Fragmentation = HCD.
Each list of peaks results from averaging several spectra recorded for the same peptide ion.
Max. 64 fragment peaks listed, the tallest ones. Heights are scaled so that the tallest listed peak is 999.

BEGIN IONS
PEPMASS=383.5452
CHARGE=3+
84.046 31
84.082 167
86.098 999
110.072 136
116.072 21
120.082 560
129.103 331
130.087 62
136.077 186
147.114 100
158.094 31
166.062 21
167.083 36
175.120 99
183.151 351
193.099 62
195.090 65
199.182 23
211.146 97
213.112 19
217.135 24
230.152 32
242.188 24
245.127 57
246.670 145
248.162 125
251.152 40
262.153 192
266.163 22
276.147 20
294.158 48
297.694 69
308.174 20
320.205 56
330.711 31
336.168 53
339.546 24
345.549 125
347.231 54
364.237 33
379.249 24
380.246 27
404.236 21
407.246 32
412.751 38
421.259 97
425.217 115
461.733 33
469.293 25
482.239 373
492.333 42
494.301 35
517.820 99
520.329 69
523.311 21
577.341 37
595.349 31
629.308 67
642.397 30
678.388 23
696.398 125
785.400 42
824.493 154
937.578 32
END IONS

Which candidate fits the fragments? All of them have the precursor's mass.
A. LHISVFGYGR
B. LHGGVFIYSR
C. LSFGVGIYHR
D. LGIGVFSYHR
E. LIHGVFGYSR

E, that is, LIHGVFGYSR.

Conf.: 0.99
Identified fragments:
mz,ion
175.120,y1
262.153,y2
425.217,y3
213.112,y3^2
482.239,y4
629.308,y5
785.400,y7
461.733,y8^2
364.237,b3
421.259,b4
520.329,b5
158.094,y1-NH3
245.127,y2-NH3
199.182,a2
492.333,a5
195.090,int. HG
251.152,int. IH
294.158,int. HGV
308.174,int. IHG
407.246,int. IHGV
86.098,L/I immonium
110.072,H immonium
120.082,F immonium
136.077,Y immonium